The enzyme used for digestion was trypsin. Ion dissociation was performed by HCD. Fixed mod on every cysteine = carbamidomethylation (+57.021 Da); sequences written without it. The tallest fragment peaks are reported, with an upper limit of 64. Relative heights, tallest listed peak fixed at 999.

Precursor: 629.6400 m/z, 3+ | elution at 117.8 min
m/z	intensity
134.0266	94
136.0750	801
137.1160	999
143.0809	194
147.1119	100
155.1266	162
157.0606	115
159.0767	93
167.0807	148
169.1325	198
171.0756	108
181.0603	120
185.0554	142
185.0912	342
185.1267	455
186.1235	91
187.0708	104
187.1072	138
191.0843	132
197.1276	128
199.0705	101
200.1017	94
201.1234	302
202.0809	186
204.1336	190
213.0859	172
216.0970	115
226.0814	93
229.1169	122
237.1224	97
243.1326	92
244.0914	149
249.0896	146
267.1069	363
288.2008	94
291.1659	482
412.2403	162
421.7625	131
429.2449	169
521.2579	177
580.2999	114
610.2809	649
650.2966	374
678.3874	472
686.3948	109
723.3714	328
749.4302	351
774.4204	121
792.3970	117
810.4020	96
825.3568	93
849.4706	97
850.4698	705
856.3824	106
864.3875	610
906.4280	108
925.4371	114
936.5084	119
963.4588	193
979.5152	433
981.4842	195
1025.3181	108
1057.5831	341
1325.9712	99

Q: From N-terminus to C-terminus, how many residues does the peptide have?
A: 17 amino acid residues.

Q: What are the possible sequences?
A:
1. HELTEISNVDVETQ(+0.98)SGK [99%]

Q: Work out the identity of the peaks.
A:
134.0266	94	none
136.0750	801	none
137.1160	999	none
143.0809	194	none
147.1119	100	y1
155.1266	162	none
157.0606	115	none
159.0767	93	none
167.0807	148	none
169.1325	198	none
171.0756	108	none
181.0603	120	none
185.0554	142	none
185.0912	342	none
185.1267	455	none
186.1235	91	y2-18
187.0708	104	none
187.1072	138	y2-17
191.0843	132	none
197.1276	128	none
199.0705	101	none
200.1017	94	none
201.1234	302	none
202.0809	186	none
204.1336	190	y2
213.0859	172	none
216.0970	115	none
226.0814	93	none
229.1169	122	none
237.1224	97	none
243.1326	92	none
244.0914	149	none
249.0896	146	none
267.1069	363	b2
288.2008	94	none
291.1659	482	y3
412.2403	162	none
421.7625	131	none
429.2449	169	none
521.2579	177	y5
580.2999	114	none
610.2809	649	b5
650.2966	374	y6
678.3874	472	none
686.3948	109	none
723.3714	328	b6
749.4302	351	none
774.4204	121	none
792.3970	117	b7-18
810.4020	96	b7
825.3568	93	none
849.4706	97	none
850.4698	705	none
856.3824	106	none
864.3875	610	y8
906.4280	108	b8-18
925.4371	114	none
936.5084	119	none
963.4588	193	y9
979.5152	433	none
981.4842	195	none
1025.3181	108	none
1057.5831	341	none
1325.9712	99	none

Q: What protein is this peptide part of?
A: Neuroblast differentiation-associated protein AHNAK (AHNAK, Q09666), residues 187 to 203.

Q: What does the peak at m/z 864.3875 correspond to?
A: m/z 864.3875 is assigned as y8, that is, the last 8 residues (DVETQSGK), charge 1+.

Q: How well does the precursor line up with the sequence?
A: The computed m/z is 629.6374; the error is therefore +4.1 ppm.